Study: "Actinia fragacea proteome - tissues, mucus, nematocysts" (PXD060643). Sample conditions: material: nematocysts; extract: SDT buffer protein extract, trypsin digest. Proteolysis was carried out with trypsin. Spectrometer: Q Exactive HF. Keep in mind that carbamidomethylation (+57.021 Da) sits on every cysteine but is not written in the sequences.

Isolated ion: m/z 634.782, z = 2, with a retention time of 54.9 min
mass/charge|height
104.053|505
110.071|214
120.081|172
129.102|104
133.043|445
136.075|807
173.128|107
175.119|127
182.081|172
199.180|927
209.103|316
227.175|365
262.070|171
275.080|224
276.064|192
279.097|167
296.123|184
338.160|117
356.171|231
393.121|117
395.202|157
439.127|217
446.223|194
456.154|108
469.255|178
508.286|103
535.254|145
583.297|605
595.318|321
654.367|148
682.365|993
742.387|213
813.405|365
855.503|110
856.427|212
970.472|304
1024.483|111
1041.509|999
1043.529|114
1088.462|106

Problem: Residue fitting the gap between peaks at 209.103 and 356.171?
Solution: A gap of 147.068 fits phenylalanine (F), residue mass 147.068.

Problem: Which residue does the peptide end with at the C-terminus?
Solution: Tyrosine, written Y.

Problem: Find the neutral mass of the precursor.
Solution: From (m/z − 1.00728) × 2 we get 1267.549 Da.

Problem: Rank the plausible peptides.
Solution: HAFINVMCNY (firm)

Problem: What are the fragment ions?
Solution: 104.053 -> immonium M; 110.071 -> immonium H; 120.081 -> immonium F; 133.043 -> immonium C(cam); 136.075 -> immonium Y; 182.081 -> y1; 209.103 -> b2; 275.080 -> internal-CN; 279.097 -> y2-17; 296.123 -> y2; 338.160 -> b3-18; 356.171 -> b3; 439.127 -> y3-17; 456.154 -> y3; 469.255 -> b4; 583.297 -> b5; 654.367 -> a6; 682.365 -> b6; 813.405 -> b7

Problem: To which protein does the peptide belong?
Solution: Uncharacterized protein LOC116295241 (LOC116295241, A0A6P8I1W5, Actinia tenebrosa), residues 222 to 231.

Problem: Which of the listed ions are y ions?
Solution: y1, y2 and y3.

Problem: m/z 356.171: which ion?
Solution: What appears at m/z 356.171 is b3, namely the first 3 residues (HAF), charge 1+.

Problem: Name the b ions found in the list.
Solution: b2, b3, b4, b5, b6 and b7.